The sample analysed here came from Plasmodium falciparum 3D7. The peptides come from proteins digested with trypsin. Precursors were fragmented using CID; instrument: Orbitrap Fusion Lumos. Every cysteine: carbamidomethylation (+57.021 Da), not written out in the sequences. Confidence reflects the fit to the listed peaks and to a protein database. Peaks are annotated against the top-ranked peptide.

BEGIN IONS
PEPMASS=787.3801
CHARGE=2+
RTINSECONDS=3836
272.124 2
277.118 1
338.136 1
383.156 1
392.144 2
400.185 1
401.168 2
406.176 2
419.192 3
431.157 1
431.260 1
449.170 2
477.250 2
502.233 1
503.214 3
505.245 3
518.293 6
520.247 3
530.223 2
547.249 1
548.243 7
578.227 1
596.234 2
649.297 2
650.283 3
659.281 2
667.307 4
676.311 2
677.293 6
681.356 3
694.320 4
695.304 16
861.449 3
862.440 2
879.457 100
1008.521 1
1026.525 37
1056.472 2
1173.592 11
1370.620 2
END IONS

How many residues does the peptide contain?
Length: 14 residues.

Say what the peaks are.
{"272.124": "b3", "277.118": "internal Q[Deamidated]F", "383.156": "b4-H2O", "392.144": "internal DQ[Deamidated]F", "401.168": "b4", "431.260": "y4", "449.170": "internal GDQ[Deamidated]F", "518.293": "y5", "530.223": "b5-H2O", "667.307": "a6", "677.293": "b6-H2O", "681.356": "y6", "695.304": "b6", "861.449": "y8-H2O", "879.457": "y8", "1008.521": "y9-H2O", "1026.525": "y9", "1056.472": "b9", "1173.592": "y10", "1370.620": "b12"}

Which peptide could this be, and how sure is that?
1. VGDQ[Deamidated]FFPTYSNLGK	98%

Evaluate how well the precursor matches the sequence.
Theoretical m/z 787.3803; mass error -0.2 ppm.

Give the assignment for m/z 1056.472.
The peak at m/z 1056.472 is assigned to b9, which represents the first 9 residues (VGDQFFPTY), charge 1+.

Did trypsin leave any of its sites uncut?
Zero.

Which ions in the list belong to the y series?
y4, y5, y6, y8, y9 and y10.